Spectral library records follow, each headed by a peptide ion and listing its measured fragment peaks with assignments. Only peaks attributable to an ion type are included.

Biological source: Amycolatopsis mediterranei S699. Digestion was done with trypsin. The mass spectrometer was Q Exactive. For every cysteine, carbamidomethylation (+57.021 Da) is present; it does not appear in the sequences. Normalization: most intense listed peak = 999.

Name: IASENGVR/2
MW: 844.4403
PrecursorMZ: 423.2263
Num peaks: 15
72.08 41 imm. V
84.04 23 imm. E-H2O
86.10 999 imm. L/I
102.06 10 imm. E
157.13 218 a2
175.12 96 y1
185.13 124 b2
244.09 23 internal EN
331.21 23 y3
357.68 24 y7-H2O(2+)
428.22 12 y4-NH3
445.25 78 y4
574.29 35 y5
661.33 354 y6
732.36 160 y7
Estimated confidence: secure

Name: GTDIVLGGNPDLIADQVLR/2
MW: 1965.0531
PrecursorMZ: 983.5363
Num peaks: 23
175.12 93 y1
213.16 73 internal IV
256.09 105 b3-H2O
274.10 234 b3
328.19 76 internal DIV
359.19 412 a4
387.19 462 b4
458.26 215 a5
468.24 99 b5-H2O
486.25 374 b5
515.33 222 y4
571.34 65 a6
599.34 73 b6
630.35 86 y5
701.39 347 y6
814.48 181 y7
927.55 214 y8
1139.64 999 y10
1253.67 92 y11
1310.69 218 y12
1367.72 865 y13
1480.80 542 y14
1579.85 84 y15
Estimated confidence: secure